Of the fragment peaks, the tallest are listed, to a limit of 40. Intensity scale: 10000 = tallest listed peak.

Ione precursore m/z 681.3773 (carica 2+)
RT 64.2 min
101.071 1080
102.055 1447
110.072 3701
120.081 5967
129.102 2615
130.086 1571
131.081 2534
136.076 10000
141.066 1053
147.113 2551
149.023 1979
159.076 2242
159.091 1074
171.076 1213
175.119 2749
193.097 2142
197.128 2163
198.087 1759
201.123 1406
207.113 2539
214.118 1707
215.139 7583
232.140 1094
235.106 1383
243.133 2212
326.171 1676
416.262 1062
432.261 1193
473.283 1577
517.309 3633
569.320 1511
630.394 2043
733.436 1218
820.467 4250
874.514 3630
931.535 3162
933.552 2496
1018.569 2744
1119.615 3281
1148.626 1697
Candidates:
  VNNTLSFLAINR 99%
PTMs: none; Elemental formula: C60H100N18O18; Theoretical neutral mass: 1360.7463 Da; Matched intensity: 20%; Precursor neutral mass: 1360.740 Da
Fragment ions: 175.119 -> y1+, 473.283 -> y4+, 733.436 -> y6+, 820.467 -> y7+, 933.552 -> y8+, 214.118 -> b2+, 120.081 -> imm(F)

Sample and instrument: Derived from Drosophila melanogaster. Digestion was done with trypsin. Mass spectrometer Q Exactive, fragmentation HCD.